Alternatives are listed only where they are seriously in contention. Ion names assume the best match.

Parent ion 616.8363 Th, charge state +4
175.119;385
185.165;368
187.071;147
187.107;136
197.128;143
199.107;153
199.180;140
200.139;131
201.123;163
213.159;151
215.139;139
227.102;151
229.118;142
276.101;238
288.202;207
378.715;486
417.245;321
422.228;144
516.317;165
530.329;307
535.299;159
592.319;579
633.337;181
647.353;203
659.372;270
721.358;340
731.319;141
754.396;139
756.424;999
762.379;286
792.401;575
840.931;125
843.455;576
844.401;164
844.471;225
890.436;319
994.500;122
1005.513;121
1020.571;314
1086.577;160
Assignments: 175.119 y1 +R, 417.245 y3 +LE, 530.329 y4 +L, 659.372 y5 +E, 756.424 y6 +P, 378.715 y6(2+), 843.455 y7 +S, 422.228 y7(2+), 1086.577 y10 +SGV, 276.101 b3 +GAM[+15.9949], 633.337 b13(2+)
Best candidate: GAM[+15.9949]VLLAHSLAQGLSGVSPELLER - 90%
Formula: C107H182N30O34S
Calculated monoisotopic mass: 2463.3155 Da
Share of listed intensity explained: 40%
Bond coverage: 9 of 23
Protein match: Phenylalanine and histidine ammonia-lyase (COPRO5265_0906, B5Y8Z0)
Location: 95-118

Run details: Conditions of this sample: organism: SEM1b microbial consortium (Ruminiclostridium thermocellum, Coprothermobacter proteolyticus, Methanothermobacter thermautotrophicus and others); material: cells from culture; medium: spruce cellulose medium; time: 18 h. Proteins were proteolysed with trypsin. Instrument: Q Exactive, HCD.